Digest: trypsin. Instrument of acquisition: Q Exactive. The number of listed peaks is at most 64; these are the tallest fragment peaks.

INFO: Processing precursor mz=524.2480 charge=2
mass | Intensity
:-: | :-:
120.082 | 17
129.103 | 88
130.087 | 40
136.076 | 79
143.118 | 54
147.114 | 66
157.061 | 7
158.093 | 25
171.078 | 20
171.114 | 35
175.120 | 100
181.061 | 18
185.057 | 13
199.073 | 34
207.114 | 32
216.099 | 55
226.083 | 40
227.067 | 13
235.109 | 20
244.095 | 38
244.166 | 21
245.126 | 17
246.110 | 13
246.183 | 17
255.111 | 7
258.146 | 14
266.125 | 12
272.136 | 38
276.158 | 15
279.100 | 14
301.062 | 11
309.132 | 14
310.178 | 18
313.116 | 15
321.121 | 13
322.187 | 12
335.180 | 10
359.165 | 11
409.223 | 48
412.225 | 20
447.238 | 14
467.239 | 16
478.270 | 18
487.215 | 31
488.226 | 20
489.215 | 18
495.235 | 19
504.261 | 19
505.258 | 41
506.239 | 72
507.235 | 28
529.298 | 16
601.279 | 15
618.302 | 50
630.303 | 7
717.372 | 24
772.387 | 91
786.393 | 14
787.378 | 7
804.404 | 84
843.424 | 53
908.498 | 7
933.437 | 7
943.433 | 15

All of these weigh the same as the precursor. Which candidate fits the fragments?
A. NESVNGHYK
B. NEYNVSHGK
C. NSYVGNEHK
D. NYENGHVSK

Select A (NESVNGHYK). b and y ions with a match: 9 for A, 4 for B, 2 for C and 2 for D.

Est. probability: 0.99
Ions assigned:
y1-H2O	129.103
y1-NH3	130.087
Y immonium	136.076
y1	147.114
a2	216.099
b2-H2O	226.083
b2-NH3	227.067
b2	244.095
NGH internal	309.132
y2	310.178
b3-H2O	313.116
y3	447.238
y4	504.261
y5-NH3	601.279
y5	618.302
y6	717.372
y7-H2O	786.393
y7-NH3	787.378
y7	804.404
y8	933.437